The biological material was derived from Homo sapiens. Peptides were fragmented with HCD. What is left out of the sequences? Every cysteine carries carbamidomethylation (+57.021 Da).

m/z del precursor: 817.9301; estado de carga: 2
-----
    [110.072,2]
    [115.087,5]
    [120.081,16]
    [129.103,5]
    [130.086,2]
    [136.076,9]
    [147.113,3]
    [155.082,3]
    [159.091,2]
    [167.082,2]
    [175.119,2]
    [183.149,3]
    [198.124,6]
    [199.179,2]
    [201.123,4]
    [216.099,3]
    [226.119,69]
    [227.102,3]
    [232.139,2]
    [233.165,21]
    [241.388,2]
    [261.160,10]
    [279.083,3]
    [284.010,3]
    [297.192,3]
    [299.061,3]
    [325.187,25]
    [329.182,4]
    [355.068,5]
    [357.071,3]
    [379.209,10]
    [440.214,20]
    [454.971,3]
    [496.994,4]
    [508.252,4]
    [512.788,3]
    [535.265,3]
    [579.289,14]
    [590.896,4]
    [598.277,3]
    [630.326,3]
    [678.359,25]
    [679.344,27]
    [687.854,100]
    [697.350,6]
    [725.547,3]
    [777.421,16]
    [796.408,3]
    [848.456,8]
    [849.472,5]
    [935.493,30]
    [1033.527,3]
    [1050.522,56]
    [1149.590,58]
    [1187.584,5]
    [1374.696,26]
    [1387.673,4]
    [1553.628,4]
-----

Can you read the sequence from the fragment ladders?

Charge 2+ and m/z 817.9301 put the neutral mass of the precursor at 1633.846 Da.

y series (read from the C-terminus; start 19.018, water plus a proton):
y1 175.119: +156.101 = R
y2 232.139: +57.020 = G
y3 379.209: +147.070 = F
y4 508.252: +129.043 = E
y5 579.289: +71.037 = A
y6 678.359: +99.070 = V
y7 777.421: +99.062 = V
y8 848.456: +71.035 = A
y9 935.493: +87.037 = S
y10 1050.522: +115.029 = D
y11 1149.590: +99.068 = V
y13 1374.696: +225.106 = a mass that would fit P + Q
Gap from the last y ion to MH+: 260.16 = a mass that would fit F + L/I

From these steps alone: [260.16][225.106]VDSAVVAEFGR.

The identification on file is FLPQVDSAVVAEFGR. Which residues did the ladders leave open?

FL weighs 260.152, for the gap of 260.16.
PQ weighs 225.111, for the gap of 225.106.
Calculated mass 1633.846 Da; observed 1633.846 Da.

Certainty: almost certain, 99%
Peak identities: immonium F = 120.081; y1 = 175.119; internal PQ-CO = 198.124; internal PQ = 226.119; y2 = 232.139; a2 = 233.165; b2 = 261.160; internal PQV = 325.187; y3 = 379.209; internal PQVD = 440.214; y4 = 508.252; y5 = 579.289; y12-H2O++ = 630.326; y6 = 678.359; y13-NH3++ = 679.344; y13++ = 687.854; y7 = 777.421; y8 = 848.456; y9 = 935.493; y10 = 1050.522; y11 = 1149.590; y13 = 1374.696